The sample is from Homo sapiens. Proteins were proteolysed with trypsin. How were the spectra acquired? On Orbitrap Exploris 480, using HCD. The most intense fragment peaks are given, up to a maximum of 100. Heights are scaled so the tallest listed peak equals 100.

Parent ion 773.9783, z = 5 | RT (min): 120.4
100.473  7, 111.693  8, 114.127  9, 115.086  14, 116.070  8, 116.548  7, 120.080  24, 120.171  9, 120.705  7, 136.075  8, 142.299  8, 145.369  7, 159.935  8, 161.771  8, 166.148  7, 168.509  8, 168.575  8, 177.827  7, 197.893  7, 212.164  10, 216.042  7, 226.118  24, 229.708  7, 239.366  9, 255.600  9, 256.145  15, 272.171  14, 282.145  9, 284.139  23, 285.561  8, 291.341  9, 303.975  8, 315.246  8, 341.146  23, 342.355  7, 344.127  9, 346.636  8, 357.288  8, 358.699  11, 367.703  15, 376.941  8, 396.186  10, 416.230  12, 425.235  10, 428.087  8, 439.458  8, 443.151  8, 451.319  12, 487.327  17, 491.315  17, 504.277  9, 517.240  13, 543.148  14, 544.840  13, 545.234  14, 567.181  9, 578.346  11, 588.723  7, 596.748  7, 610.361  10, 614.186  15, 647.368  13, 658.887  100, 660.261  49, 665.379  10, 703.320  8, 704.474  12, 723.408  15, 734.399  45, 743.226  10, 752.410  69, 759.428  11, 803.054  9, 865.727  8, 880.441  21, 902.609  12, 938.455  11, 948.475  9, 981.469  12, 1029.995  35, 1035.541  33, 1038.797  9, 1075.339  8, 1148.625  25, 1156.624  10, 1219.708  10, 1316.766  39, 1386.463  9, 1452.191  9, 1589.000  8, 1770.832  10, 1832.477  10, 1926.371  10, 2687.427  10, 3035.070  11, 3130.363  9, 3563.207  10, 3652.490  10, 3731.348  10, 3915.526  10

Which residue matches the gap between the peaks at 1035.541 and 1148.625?
Measured gap 113.084 versus residue mass 113.084: a match to leucine or isoleucine (L/I).

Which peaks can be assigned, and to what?
120.080  imm. F
136.075  imm. Y
216.042  imm. Y(ph)
226.118  int(PQ)
256.145  int(PW-CO)
272.171  y2
284.139  int(PW)
341.146  int(PQD)
344.127  int(PMD)
487.327  y6²⁺
491.315  b2
543.148  int(PSDY[+79.9663])
544.840  y7²⁺
545.234  int(PQDGF)
578.346  b3
610.361  y8²⁺
614.186  int(PSDY[+79.9663]A)
647.368  b4-H2O
658.887  y9²⁺
660.261  int(PQDGFD)
665.379  b4
704.474  y3
723.408  y10²⁺
734.399  b5-H2O
743.226  int(PSDY[+79.9663]AE)
752.410  b5
880.441  y12²⁺
902.609  y5
981.469  y14²⁺
1029.995  y15²⁺
1035.541  b7
1148.625  b8
1219.708  y8
1316.766  y9

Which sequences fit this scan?
1. [+304.2071]-SVSSSPWLPQDGFDPSDY[+79.9663]AEPMDAVVK[+304.2071]PR [confident]